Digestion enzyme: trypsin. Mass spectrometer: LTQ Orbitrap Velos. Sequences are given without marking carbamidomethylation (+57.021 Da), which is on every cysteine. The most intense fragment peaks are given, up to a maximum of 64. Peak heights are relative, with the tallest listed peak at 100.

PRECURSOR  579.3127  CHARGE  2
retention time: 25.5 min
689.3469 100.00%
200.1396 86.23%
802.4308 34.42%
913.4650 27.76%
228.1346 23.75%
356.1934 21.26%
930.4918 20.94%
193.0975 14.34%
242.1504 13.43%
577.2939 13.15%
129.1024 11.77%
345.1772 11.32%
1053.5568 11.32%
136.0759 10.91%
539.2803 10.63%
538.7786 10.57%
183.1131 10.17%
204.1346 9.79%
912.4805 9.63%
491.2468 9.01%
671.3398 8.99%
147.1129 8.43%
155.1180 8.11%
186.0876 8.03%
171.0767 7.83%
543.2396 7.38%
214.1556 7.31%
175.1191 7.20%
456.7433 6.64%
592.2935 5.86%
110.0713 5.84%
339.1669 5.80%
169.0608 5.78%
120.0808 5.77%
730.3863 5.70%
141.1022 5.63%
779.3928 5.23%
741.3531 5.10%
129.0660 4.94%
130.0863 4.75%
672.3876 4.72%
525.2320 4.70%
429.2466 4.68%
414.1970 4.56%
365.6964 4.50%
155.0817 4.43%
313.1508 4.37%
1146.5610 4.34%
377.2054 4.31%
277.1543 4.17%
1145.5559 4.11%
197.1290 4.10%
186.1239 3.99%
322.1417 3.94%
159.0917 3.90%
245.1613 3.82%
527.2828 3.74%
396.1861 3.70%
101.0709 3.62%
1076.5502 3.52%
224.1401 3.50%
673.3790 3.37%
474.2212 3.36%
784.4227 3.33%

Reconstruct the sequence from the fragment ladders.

The neutral mass calculated from the precursor m/z 579.3127 and charge 2+ is 1156.611 Da.

y series, C-terminal end first, starting from the mass of water plus a proton (19.018):
y1 147.1129: +128.0951 = K
y3 377.2054: +230.0925 = possibly E + T, or M + V (order not shown)
y4 491.2468: +114.0414 = N
y5 592.2935: +101.0467 = T
y6 689.3469: +97.0534 = P
y7 802.4308: +113.0839 = L/I
y8 930.4918: +128.0610 = Q
Mass difference, last y ion to MH+: 227.13 = possibly A + R, or L/I + N, or Q + V (order not shown)

b-ion ladder, read starting at the N-terminus, from a single proton (1.007):
b2 228.1346: +227.1273 = possibly A + R, or L/I + N, or Q + V (order not shown)
b3 356.1934: +128.0588 = Q

Sequence with mass gaps: <227.1273>QLPTN<230.0925>K. Any L could be I.

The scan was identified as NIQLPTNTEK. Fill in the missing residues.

NI weighs 227.127, for the gap of 227.1273.
TE weighs 230.090, for the gap of 230.0925.
Total: 1156.609 Da calculated, 1156.611 Da from the precursor.

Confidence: almost certain
Explained peaks:
imm(Q): 101.07
y1-H2O: 129.10
y1-NH3: 130.09
y1: 147.11
a2: 200.14
internal-IQ-CO: 214.16
b2: 228.13
internal-IQ: 242.15
internal-PTN: 313.15
b3-NH3: 339.17
y6++: 345.18
b3: 356.19
y3: 377.21
internal-PTNT: 414.20
y8-H2O++: 456.74
y4-NH3: 474.22
y4: 491.25
internal-PTNTE: 543.24
y5: 592.29
y6-H2O: 671.34
y6: 689.35
y7-H2O: 784.42
y7: 802.43
y8-H2O: 912.48
y8-NH3: 913.47
y8: 930.49